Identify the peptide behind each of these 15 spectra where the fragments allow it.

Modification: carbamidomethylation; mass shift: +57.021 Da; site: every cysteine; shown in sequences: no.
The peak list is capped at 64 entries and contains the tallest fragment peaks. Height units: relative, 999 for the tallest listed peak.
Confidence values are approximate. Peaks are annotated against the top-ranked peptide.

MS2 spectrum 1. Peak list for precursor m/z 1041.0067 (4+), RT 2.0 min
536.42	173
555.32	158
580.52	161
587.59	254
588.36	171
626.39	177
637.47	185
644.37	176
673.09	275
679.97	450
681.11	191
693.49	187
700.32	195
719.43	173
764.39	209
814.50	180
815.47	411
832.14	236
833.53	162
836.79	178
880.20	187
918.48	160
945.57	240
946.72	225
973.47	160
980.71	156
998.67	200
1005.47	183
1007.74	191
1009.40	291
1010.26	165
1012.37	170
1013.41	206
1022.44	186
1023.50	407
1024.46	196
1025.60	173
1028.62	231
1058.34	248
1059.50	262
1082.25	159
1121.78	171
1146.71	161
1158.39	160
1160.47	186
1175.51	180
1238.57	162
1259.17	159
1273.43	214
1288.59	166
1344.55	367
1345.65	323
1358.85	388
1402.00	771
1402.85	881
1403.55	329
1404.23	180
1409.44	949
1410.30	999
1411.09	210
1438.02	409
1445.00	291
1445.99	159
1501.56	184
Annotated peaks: none
Plausible peptides: no reliable match

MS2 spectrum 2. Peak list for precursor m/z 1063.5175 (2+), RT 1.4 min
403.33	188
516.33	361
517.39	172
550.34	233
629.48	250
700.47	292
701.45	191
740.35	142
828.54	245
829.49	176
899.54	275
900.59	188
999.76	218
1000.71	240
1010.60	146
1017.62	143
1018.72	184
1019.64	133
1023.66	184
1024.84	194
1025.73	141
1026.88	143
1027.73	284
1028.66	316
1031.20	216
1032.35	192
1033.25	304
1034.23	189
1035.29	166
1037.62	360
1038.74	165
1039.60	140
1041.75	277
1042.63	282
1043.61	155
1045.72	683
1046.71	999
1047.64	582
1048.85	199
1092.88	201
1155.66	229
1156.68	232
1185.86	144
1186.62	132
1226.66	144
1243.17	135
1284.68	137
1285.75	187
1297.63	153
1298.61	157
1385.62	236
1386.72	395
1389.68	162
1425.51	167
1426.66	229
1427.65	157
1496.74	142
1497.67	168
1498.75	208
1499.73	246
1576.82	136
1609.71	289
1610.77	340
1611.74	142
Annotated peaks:
* 403.33 = y3
* 516.33 = y4
* 629.48 = y5
* 700.47 = y6
* 829.49 = y7
* 900.59 = y8
* 1028.66 = y9
* 1156.68 = y10
* 1285.75 = y11
* 1386.72 = y12
* 1499.73 = y13
* 740.35 = b6
* 1226.66 = b10
* 1297.63 = b11
* 1426.66 = b12
* 1497.67 = b13
* 1610.77 = b14
* 1010.60 = y9-H2O
* 1298.61 = b11 13C
* 1427.65 = b12 13C
* 1611.74 = b14 13C
Plausible peptides: {"DGQYYLTEQQAQ[+0.9840]AILDLR": "low", "DGQYYLTEQ[+0.9840]QAQAILDLR": "very low", "DGQYYLTEQQ[+0.9840]AQAILDLR": "very low"}
The doubt is over which residue is modified.

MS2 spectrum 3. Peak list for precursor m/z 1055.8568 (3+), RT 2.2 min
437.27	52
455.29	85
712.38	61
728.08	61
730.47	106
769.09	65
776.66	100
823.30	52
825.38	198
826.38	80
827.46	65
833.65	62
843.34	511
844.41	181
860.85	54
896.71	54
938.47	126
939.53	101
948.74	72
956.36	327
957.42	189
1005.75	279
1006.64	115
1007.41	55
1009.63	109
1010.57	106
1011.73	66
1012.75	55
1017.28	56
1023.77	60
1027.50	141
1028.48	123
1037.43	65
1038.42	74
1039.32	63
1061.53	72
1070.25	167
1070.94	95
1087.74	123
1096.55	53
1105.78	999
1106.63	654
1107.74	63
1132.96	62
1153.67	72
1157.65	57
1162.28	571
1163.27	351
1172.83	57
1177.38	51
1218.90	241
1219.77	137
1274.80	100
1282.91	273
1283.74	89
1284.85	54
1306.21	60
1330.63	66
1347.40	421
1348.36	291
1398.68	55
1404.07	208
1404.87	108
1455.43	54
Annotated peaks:
* 823.30 = y7
* 1009.63 = y9
* 776.66 = y14 2+
* 1005.75 = y18 2+
* 1105.78 = y20 2+
* 1162.28 = y21 2+
* 1218.90 = y22 2+
* 1282.91 = y23 2+
* 1347.40 = y24 2+
* 1404.07 = y25 2+
* 730.47 = b6
* 843.34 = b7
* 956.36 = b8
* 1027.50 = b9
* 1096.55 = y20-H2O 2+
* 455.29 = b4-H2O
* 712.38 = b6-H2O
* 825.38 = b7-H2O
* 938.47 = b8-H2O
* 1070.25 = y19 2+ or b19-H2O 2+
* 844.41 = b7 13C
* 957.42 = b8 13C
Plausible peptides: {"[+42.0106]-SETIEQLIAEDETLDANELGEILHAIEK": "very low"}

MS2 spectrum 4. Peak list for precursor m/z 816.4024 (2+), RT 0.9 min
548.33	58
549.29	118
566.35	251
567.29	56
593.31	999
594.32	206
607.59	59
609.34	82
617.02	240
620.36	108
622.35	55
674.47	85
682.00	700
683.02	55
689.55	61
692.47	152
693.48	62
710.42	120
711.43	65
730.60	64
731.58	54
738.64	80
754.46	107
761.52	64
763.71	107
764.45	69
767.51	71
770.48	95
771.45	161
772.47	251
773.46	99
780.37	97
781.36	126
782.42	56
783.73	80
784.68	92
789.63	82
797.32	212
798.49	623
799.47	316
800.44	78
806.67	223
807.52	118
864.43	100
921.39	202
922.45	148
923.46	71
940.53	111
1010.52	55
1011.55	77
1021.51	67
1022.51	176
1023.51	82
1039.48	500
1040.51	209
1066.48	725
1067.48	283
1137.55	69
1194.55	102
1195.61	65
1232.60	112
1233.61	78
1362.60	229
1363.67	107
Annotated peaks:
* 593.31 = y5
* 692.47 = y6
* 1066.48 = y9
* 1137.55 = y10
* 1194.55 = y11
* 1362.60 = y13
* 682.00 = y13 2+
* 566.35 = b6
* 940.53 = b9
* 1039.48 = b10
* 548.33 = b6-H2O
* 549.29 = b6-NH3
* 1021.51 = b10-H2O
* 1022.51 = b10-NH3
* 1011.55 = a10
* 567.29 = b6 13C
* 594.32 = y5 13C
* 693.48 = y6 13C
* 1023.51 = b10-NH3 13C
* 1040.51 = b10 13C
* 1067.48 = y9 13C
* 1195.61 = y11 13C
* 1363.67 = y13 13C
Plausible peptides: {"[+42.0106]-INPAGAPNYVPGEYK": "medium"}

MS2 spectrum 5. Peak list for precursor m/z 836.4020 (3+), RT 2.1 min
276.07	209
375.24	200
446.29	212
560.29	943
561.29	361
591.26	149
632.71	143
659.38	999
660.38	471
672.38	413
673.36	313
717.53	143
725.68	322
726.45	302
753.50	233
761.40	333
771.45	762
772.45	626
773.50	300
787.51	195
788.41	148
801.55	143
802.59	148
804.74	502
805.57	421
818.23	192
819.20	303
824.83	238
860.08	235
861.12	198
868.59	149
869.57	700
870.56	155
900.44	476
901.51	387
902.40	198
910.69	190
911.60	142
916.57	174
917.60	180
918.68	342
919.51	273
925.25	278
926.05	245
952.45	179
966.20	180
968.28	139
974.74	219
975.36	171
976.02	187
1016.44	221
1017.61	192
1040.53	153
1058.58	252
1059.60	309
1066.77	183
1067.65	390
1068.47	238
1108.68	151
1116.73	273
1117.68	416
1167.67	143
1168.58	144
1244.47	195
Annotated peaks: none
Plausible peptides: no peptide assigned

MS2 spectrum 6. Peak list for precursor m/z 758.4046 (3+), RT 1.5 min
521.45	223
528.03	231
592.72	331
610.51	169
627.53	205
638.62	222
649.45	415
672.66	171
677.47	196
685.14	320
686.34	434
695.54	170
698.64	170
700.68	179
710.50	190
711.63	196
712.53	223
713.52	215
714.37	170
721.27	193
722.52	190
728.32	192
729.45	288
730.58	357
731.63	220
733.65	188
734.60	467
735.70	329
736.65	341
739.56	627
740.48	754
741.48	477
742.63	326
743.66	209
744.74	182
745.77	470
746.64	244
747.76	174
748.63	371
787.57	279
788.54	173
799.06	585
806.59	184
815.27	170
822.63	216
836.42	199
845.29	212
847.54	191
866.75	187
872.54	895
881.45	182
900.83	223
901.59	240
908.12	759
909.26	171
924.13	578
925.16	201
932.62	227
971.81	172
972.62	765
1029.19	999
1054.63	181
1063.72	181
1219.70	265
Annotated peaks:
* 686.34 = y6
* 592.72 = y10 2+
* 649.45 = y11 2+
* 685.14 = y12 2+
* 734.60 = y13 2+
* 799.06 = y14 2+
* 872.54 = y15 2+
* 908.12 = y16 2+
* 972.62 = y17 2+
* 1029.19 = y18 2+
* 677.47 = b6
Plausible peptides: {"SELEAFEVALENVRPTVE[+14.0157]VK": "low", "SELEAFEVALE[+14.0157]NVRPTVEVK": "very low"}
The doubt is over which residue is modified.

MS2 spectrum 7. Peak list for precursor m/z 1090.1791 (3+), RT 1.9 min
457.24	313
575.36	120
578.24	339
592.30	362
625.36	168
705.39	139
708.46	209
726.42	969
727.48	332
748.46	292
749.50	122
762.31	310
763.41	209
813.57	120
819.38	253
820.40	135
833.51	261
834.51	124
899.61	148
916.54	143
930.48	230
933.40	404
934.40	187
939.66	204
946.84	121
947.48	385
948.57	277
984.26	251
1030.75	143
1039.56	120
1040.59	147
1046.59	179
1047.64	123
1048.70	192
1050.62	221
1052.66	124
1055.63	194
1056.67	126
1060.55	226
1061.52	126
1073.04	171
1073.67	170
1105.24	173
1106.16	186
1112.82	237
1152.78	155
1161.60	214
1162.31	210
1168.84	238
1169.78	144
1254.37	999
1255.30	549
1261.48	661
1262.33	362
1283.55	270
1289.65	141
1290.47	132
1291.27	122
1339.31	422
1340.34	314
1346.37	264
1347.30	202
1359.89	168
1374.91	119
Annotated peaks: none
Plausible peptides: no peptide assigned

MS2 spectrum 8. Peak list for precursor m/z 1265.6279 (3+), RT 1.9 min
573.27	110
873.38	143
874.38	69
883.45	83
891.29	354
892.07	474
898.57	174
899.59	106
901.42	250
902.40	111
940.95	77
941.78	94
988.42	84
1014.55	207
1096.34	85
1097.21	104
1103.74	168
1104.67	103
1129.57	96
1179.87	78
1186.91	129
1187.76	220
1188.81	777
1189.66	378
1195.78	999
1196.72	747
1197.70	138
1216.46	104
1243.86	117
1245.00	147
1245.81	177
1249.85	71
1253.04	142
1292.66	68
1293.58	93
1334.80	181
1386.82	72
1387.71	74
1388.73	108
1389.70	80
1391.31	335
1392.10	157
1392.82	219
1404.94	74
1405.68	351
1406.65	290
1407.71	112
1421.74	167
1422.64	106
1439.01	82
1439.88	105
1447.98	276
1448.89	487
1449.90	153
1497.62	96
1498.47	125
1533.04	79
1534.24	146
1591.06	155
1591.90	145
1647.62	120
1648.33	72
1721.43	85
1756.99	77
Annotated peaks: none
Plausible peptides: no confident match

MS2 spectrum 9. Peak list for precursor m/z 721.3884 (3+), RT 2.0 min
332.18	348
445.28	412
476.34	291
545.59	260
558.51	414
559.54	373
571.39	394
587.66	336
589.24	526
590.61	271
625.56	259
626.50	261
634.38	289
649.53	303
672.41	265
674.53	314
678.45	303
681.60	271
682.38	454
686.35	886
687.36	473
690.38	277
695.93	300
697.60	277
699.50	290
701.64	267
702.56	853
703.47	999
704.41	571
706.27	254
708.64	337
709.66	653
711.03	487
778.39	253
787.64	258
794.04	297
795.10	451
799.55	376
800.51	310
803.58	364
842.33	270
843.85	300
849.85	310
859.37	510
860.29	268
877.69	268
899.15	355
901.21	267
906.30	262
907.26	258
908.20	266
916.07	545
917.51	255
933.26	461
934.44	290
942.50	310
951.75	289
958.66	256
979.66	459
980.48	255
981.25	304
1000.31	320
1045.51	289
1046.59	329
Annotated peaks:
* 476.34 = y4
* 589.24 = y5
* 702.56 = y6
* 803.58 = y7
* 917.51 = y8
* 1045.51 = y10
* 951.75 = y18 2+
* 1046.59 = b9
* 787.64 = b15 2+
* 843.85 = y16 2+ or b16 2+
Plausible peptides: {"LFDTELE[+14.0157]AIAGANTLLESIK": "very low", "LFDTE[+14.0157]LEAIAGANTLLESIK": "very low", "LFD[+14.0157]TELEAIAGANTLLESIK": "very low"}
The doubt is over which residue is modified.

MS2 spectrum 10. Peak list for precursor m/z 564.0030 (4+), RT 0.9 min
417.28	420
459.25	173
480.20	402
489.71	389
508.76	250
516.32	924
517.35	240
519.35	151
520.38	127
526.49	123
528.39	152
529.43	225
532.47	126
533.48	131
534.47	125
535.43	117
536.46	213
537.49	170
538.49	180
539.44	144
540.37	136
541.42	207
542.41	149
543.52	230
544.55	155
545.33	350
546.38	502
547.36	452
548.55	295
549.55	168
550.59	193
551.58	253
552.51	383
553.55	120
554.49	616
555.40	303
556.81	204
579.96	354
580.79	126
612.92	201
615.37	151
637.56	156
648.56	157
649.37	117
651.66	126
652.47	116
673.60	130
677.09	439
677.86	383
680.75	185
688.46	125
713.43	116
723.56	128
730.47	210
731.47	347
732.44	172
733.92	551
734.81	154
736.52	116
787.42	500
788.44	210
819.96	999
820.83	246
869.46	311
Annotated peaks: none
Plausible peptides: no confident match

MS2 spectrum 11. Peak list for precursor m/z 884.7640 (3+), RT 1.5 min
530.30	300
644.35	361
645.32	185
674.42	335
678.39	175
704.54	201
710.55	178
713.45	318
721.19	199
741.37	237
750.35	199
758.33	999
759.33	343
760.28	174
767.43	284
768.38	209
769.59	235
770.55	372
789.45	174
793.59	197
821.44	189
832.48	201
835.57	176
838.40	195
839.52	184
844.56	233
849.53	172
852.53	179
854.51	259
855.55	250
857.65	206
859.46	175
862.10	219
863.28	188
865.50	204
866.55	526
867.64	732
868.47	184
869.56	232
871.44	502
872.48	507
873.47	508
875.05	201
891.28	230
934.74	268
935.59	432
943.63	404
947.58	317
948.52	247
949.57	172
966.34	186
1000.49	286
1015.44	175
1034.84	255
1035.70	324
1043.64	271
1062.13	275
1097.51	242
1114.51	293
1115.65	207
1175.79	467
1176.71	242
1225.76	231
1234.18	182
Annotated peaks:
* 530.30 = y4
* 644.35 = y5
* 758.33 = y6
* 871.44 = y7
* 1000.49 = y8
* 1114.51 = y9
* 793.59 = y14 2+
* 943.63 = y17 2+
* 1043.64 = y19 2+
* 1234.18 = y23 2+
* 767.43 = b8
* 838.40 = b9
* 966.34 = b10
* 713.45 = b15 2+
* 1062.13 = b21 2+
* 1175.79 = b23 2+
* 741.37 = y6-NH3
* 1097.51 = y9-NH3
* 750.35 = b8-NH3
* 645.32 = y5 13C
* 759.33 = y6 13C
* 1115.65 = y9 13C
Plausible peptides: {"NAND[-18.0106]GISIAQTTEGALNEINNNLQR": "low", "NANDGIS[-18.0106]IAQTTEGALNEINNNLQR": "very low"}
The doubt is over which residue is modified.

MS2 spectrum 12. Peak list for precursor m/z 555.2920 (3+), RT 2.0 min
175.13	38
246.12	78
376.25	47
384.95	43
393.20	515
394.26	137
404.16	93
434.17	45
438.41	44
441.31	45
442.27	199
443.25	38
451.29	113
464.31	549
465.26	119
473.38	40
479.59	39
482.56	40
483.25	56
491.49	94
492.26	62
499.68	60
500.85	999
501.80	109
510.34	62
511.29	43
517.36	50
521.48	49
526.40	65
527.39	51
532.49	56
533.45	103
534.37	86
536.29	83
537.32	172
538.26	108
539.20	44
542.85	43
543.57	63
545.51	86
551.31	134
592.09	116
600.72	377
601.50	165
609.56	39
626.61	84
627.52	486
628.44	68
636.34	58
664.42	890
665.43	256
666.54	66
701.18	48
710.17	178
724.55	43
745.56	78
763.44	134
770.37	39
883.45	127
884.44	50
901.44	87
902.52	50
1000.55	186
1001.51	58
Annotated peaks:
* 175.13 = y1
* 246.12 = y2
* 393.20 = y3
* 464.31 = y4
* 551.31 = y5
* 664.42 = y6
* 763.44 = y7
* 404.16 = b3
* 901.44 = b8
* 451.29 = b8 2+
* 1000.55 = b9
* 500.85 = b9 2+
* 600.72 = b11 2+
* 636.34 = b12 2+
* 710.17 = b13 2+
* 770.37 = b7-H2O
* 883.45 = b8-H2O
* 442.27 = b8-H2O 2+
* 592.09 = b11-H2O 2+
* 627.52 = b12-H2O 2+
* 394.26 = y3 13C
* 465.26 = y4 13C
* 665.43 = y6 13C
* 884.44 = b8-H2O 13C
* 902.52 = b8 13C
* 1001.51 = b9 13C
Plausible peptides: {"[+26.0157]-EM[+15.9949]TSPLSLVISAFAR": "medium"}

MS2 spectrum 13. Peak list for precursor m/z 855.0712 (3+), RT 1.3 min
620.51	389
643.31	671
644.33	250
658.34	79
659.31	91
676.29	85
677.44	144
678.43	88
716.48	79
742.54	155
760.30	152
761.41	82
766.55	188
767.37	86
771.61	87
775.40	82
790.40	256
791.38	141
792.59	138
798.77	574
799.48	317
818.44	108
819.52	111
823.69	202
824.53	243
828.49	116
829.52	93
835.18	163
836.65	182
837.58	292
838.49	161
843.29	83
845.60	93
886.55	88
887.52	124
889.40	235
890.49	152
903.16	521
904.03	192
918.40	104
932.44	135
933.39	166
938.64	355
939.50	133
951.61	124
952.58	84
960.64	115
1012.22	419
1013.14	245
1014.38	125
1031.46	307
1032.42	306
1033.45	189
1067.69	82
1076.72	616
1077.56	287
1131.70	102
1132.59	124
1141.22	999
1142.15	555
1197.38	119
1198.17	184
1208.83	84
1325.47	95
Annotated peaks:
* 823.69 = y15 2+
* 676.29 = b7
* 918.40 = b9
* 1031.46 = b10
* 837.58 = b16 2+
* 960.64 = b18 2+
* 658.34 = b7-H2O
* 620.51 = b12-H2O 2+
Plausible peptides: {"TTDVTGTIELPEGVEMVM[+15.9949]PGDN[+0.9840]IK": "very low", "TTDVTGTIELPEGVEMVM[+15.9949]PGDNIK as its M+1 isotope": "very low", "TTDVTGTIELPEGVEMVMP[+15.9949]GDN[+0.9840]IK": "very low"}

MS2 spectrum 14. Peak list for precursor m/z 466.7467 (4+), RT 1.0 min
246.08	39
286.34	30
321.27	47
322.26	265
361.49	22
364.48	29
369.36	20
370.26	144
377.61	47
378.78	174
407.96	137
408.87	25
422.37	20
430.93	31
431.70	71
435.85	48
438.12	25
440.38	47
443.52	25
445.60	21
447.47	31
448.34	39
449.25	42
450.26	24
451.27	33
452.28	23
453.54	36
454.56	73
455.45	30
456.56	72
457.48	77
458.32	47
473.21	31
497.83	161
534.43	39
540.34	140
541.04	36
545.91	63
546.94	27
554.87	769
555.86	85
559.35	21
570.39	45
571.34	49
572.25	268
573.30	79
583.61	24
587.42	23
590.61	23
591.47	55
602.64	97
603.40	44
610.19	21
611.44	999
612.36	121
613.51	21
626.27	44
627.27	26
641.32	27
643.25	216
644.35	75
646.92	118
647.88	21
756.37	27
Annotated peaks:
* 497.83 = y9 2+
* 554.87 = y10 2+
* 370.26 = y10 3+
* 611.44 = y11 2+
* 407.96 = y11 3+
* 646.92 = y12 2+
* 540.34 = y15 3+
* 473.21 = b4
* 643.25 = b6
* 322.26 = b6 2+
* 756.37 = b7
* 378.78 = b7 2+
* 572.25 = b5 or b11 2+
* 644.35 = b6 13C
Plausible peptides: {"NMINVALNN[+0.9840]GTLQHPVK": "fairly high", "NMINVALNNGTLQ[+0.9840]HPVK": "very low"}
The doubt is over which residue is modified.

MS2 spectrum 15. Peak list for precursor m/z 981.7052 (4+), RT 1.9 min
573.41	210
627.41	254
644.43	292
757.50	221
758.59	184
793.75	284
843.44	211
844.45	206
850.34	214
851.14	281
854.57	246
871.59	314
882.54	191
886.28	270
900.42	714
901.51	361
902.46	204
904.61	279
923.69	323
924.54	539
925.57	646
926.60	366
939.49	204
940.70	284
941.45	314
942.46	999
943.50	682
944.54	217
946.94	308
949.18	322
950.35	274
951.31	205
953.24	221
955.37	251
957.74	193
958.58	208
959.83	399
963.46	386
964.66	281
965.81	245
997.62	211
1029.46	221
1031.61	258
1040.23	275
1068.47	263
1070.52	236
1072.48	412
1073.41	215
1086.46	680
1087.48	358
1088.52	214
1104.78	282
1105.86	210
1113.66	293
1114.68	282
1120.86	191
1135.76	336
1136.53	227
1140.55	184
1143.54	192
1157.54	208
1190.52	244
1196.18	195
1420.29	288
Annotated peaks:
* 843.44 = y7
* 900.42 = y8
* 1029.46 = y9
* 1086.46 = y10
* 1157.54 = y11
* 1040.23 = y18 2+
* 1113.66 = y19 2+
* 644.43 = b6
* 871.59 = b8
* 942.46 = b9
* 923.69 = b17 2+
* 1135.76 = b20 2+
* 1068.47 = y10-H2O
* 924.54 = b9-H2O
* 925.57 = b9-NH3
* 901.51 = y8 13C
* 926.60 = b9-NH3 13C
* 943.50 = b9 13C
* 1087.48 = y10 13C
Plausible peptides: {"GTFPQLNLAPVNFDALFM[+15.9949]NYLQQQAGEGTE[+14.0157]EHQDA": "very low", "GTFPQLNLAPVNFDALFM[+15.9949]NYLQQQAGEGTEE[+14.0157]HQDA": "very low"}
The doubt is over which residue is modified.

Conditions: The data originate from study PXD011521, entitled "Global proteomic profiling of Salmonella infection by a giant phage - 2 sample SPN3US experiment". Cleaved with trypsin. The peptides were measured on LTQ Orbitrap Velos. Fragment m/z values are accurate only to about 0.5.